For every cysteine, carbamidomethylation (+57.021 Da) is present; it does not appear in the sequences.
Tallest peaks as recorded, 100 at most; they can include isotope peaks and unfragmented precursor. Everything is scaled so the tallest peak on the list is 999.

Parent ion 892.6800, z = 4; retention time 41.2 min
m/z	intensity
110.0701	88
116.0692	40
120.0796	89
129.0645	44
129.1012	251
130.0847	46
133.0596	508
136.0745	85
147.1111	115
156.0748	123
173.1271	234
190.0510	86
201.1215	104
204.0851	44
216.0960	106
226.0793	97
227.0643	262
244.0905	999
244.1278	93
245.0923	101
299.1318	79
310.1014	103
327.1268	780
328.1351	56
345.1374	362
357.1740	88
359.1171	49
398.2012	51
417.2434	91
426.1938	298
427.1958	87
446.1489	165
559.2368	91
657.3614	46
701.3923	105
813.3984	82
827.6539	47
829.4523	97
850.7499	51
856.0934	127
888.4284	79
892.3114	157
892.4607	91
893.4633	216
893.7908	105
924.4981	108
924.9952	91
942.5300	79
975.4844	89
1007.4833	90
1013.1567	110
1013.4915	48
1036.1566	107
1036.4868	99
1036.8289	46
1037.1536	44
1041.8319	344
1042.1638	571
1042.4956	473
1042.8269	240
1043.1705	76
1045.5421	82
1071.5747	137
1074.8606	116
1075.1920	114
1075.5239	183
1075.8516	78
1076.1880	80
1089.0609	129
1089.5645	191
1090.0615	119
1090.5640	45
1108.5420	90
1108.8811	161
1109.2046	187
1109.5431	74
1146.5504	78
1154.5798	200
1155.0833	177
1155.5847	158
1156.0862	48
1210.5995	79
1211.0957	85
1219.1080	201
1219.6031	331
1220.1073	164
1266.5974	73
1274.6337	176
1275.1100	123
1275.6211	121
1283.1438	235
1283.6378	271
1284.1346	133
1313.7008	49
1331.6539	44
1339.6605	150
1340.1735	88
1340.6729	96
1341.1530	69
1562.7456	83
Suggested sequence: DQTVSDN(deam)ELQEMSNQGSKYVNKEIQNAVNGVK - moderate, 70%; or DQTVSDNELQEMSNQGSKYVNKEIQNAVNGVK via the M+1 peak - very low, 25%; or DQTVSDNELQ(deam)EMSNQGSKYVNKEIQNAVNGVK - very low, 5%
Protein match: Clusterin (CLU, P10909) | Precursor neutral mass: 3566.691 Da
Assignments under the best match: 129.1012 y1-H2O+, 130.0847 y1-NH3+, 136.0745 imm. Y, 147.1111 y1+, 173.1271 TV-CO internal, 201.1215 TV internal, 216.0960 a2+, 226.0793 b2-H2O+, 227.0643 b2-NH3+, 244.0905 b2+, 245.0923 b2+ isotope, 327.1268 b3-H2O+, 345.1374 b3+, 417.2434 y4+, 426.1938 b4-H2O+, 427.1958 b4-H2O+ isotope, 657.3614 y12++, 701.3923 y7+, 829.4523 y8+, 888.4284 p-NH3++++, 924.4981 y17++, 924.9952 y17++ isotope, 942.5300 y9+, 1013.1567 y27+++, 1013.4915 y27+++ isotope, 1045.5421 y19++, 1071.5747 y10+, 1089.0609 y20++, 1089.5645 y20++ isotope, 1090.0615 y20++ 2nd isotope, 1090.5640 y20++ 3rd isotope, 1154.5798 y21++, 1155.0833 y21++ isotope, 1155.5847 y21++ 2nd isotope, 1156.0862 y21++ 3rd isotope, 1210.5995 y22-NH3++, 1211.0957 y22-NH3++ isotope, 1219.1080 y22++, 1219.6031 y22++ isotope, 1220.1073 y22++ 2nd isotope, 1274.6337 y23-NH3++, 1283.1438 y23++, 1283.6378 y23++ isotope, 1284.1346 y23++ 2nd isotope, 1313.7008 y12+, 1339.6605 y24++, 1340.1735 y24++ isotope, 1340.6729 y24++ 2nd isotope, 1562.7456 y28++

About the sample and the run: Species of origin: Homo sapiens. Recorded for this sample: material: urine; clinical group: healthy; extract: endogenous peptide fraction (ultrafiltrate); fraction: fraction 7-9; method: LC-MS/MS, Q Exactive. The technique used to fragment the peptides was HCD.